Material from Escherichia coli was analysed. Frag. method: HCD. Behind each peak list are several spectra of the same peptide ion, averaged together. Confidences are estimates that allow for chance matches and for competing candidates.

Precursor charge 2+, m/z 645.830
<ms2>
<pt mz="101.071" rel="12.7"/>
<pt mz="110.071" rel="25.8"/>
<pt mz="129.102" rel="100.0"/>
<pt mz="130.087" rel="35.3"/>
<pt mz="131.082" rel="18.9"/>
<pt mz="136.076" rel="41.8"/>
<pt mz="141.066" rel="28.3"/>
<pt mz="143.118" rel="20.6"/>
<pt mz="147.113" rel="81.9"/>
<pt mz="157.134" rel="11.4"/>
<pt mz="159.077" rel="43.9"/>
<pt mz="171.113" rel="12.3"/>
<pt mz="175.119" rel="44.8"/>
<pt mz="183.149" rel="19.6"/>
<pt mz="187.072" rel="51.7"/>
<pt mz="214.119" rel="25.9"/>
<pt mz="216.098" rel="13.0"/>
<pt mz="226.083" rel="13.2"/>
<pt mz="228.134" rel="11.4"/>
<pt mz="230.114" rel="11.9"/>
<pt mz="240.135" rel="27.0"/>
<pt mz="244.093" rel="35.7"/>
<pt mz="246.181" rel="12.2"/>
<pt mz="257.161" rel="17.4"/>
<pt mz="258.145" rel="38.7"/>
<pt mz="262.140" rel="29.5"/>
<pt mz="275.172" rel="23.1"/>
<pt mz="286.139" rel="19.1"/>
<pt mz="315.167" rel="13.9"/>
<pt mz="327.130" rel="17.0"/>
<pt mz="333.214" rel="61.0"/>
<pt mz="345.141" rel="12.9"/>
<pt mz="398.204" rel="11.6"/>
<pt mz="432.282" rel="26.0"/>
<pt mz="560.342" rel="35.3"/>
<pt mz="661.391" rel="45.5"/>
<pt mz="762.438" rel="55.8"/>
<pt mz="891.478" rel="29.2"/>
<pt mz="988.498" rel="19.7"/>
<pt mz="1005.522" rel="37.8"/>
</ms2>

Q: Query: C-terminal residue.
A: Lysine, written K.

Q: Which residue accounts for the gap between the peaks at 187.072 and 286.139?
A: Difference 99.067, in line with valine (V) (residue mass 99.068).

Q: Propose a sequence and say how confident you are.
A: ADVNETTGAVSVK
Match probability: 99%

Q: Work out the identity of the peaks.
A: y1-H2O (129.102), y1-NH3 (130.087), internal-AV-CO (143.118), y1 (147.113), a2 (159.077), internal-AV (171.113), b2 (187.072), internal-VN (214.119), internal-NE-CO (216.098), internal-NE-H2O (226.083), internal-GAV (228.134), internal-TGA (230.114), internal-NE (244.093), y2 (246.181), a3 (258.145), b3 (286.139), internal-GAVS (315.167), internal-NET-H2O (327.130), y3 (333.214), internal-NET (345.141), y4 (432.282), y6 (560.342), y7 (661.391), y8 (762.438), y9 (891.478), y10-NH3 (988.498), y10 (1005.522)

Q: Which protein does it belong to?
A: Flagellin (fliC, P04949), residues 330 to 342.

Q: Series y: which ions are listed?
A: y1, y2, y3, y4, y6, y7, y8, y9 and y10.

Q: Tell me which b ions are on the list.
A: b2 and b3.

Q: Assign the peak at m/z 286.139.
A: For m/z 286.139, the assignment is b3: the first 3 residues (ADV), charge 1+.